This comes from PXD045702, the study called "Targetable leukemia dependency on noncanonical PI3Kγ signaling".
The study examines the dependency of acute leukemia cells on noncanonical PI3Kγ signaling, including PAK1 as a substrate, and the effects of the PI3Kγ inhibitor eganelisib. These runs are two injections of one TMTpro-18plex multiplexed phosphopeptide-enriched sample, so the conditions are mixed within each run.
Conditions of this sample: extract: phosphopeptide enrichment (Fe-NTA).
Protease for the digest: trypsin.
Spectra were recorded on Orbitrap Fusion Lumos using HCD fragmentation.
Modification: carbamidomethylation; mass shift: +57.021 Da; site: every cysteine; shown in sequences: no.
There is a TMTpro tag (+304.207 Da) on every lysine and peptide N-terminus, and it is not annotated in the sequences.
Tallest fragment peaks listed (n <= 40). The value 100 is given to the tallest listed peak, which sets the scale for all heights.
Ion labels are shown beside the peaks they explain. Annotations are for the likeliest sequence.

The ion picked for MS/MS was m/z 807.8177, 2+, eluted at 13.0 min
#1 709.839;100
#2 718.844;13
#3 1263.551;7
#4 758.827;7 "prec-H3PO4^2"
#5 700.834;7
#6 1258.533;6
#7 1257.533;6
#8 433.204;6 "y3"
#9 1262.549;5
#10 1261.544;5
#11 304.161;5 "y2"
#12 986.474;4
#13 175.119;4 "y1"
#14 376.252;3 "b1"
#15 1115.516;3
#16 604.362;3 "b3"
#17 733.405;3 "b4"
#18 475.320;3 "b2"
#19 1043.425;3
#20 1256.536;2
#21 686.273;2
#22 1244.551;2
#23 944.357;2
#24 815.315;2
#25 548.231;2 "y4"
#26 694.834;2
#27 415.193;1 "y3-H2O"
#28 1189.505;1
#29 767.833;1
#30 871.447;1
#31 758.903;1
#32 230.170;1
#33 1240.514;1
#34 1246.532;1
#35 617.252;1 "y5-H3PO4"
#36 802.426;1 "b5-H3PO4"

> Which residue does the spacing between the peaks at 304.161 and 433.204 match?
The distance between the peaks is 129.043, which fits the residue mass of glutamate (E), 129.043.

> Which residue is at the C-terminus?
Arginine (R)

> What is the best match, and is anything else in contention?
AVEES[Phospho]S[Phospho]DEER
Match confidence: very strong, 99%